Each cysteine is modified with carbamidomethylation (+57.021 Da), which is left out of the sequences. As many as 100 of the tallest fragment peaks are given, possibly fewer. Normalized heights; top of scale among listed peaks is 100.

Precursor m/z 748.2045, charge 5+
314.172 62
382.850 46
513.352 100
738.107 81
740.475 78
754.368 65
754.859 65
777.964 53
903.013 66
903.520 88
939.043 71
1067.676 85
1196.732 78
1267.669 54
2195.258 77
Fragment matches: no assignments
Likeliest peptide: no peptide assigned

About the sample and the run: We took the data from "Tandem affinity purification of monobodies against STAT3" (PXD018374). Sample origin: Homo sapiens. Tandem mass spectra were obtained on Q Exactive.